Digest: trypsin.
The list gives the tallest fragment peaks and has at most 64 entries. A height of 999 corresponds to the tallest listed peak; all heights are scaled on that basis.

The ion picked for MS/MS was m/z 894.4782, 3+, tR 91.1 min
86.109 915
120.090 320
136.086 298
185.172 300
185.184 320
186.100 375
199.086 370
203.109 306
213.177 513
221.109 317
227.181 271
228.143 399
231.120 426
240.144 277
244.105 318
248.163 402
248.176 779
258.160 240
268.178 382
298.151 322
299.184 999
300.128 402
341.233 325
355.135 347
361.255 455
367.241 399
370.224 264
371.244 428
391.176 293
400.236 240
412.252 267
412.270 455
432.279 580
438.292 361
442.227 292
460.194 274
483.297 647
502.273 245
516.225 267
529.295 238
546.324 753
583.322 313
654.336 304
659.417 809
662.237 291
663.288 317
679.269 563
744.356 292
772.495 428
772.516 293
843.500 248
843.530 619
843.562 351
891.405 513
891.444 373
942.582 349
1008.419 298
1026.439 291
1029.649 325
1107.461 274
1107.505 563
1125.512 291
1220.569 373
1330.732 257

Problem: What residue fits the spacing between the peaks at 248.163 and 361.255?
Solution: The residue mass of leucine or isoleucine (L/I) is 113.084, which matches the gap of 113.092.

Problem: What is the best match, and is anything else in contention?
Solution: VLYGSQNEFSLLATESVALLNALTK, probability 99%

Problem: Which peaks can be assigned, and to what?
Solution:
ion	m/z
a2	185.172
y2	248.163
y3	361.255
ALLN internal	412.252
y4	432.279
b5-H2O	502.273
y5-NH3	529.295
y5	546.324
y6	659.417
b7-H2O	744.356
y7	772.495
y8	843.530
b8	891.405
y9	942.582
y10	1029.649
b10-H2O	1107.505
b10	1125.512
b11-H2O	1220.569
y13	1330.732

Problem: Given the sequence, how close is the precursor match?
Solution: The calculated m/z comes out at 894.4847, for an error of -7.3 ppm.

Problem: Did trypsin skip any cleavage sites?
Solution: None were missed.